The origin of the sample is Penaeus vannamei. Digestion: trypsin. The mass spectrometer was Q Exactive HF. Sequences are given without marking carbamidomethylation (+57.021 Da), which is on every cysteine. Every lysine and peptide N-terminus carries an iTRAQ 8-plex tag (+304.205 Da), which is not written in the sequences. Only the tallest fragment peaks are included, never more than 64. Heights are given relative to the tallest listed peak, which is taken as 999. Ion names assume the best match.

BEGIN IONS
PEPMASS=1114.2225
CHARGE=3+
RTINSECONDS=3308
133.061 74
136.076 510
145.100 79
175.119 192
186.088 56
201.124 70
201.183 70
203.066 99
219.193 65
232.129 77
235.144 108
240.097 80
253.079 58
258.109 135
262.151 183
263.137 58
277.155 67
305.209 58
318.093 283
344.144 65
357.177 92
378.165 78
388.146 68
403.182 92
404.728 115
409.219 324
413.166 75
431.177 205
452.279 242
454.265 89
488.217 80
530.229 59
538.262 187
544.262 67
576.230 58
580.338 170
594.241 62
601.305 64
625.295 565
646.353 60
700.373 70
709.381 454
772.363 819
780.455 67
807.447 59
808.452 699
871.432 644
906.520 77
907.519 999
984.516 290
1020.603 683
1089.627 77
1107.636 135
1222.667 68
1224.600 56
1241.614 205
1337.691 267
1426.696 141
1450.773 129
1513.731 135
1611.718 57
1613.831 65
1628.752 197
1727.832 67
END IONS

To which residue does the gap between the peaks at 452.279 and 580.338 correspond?
The residue matching the gap of 128.059 is glutamine (Q), residue mass 128.059.

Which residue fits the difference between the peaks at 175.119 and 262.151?
Observed 87.032, residue mass 87.032, matched to serine (S).

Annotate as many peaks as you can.
175.119 [y1] | 262.151 [y2] | 409.219 [y3] | 538.262 [y4] | 625.295 [y5] | 772.363 [y6] | 871.432 [y7] | 984.516 [y8] | 1241.614 [y10] | 1426.696 [y12] | 1513.731 [y13] | 1628.752 [y14] | 1727.832 [y15] | 452.279 [b1] | 580.338 [b2] | 709.381 [b3] | 808.452 [b4] | 907.519 [b5] | 1020.603 [b6] | 1107.636 [b7] | 1222.667 [b8] | 1337.691 [b9] | 1450.773 [b10] | 1613.831 [b11] | 1224.600 [y10-NH3] | 1611.718 [y14-NH3] | 1089.627 [b7-H2O] | 780.455 [a4] | 186.088 [int. GQ] | 201.124 [int. IS] | 203.066 [int. SN[Deamidated]] | 235.144 [int. YV-CO] | 240.097 [int. QE-H2O] | 258.109 [int. QE] | 263.137 [int. YV] | 277.155 [int. IY] | 318.093 [int. SN[Deamidated]D] | 344.144 [int. N[Deamidated]DI] | 357.177 [int. QEV] | 378.165 [int. YVD] | 388.146 [int. DSGQ] | 431.177 [int. ISN[Deamidated]D] | 136.076 [Y immonium]

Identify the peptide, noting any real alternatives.
FQEVVISN[Deamidated]DIYVDSGQQEIVFSEFSR (0.99)

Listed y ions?
y1, y2, y3, y4, y5, y6, y7, y8, y10, y12, y13, y14 and y15.

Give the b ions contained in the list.
b1, b2, b3, b4, b5, b6, b7, b8, b9, b10 and b11.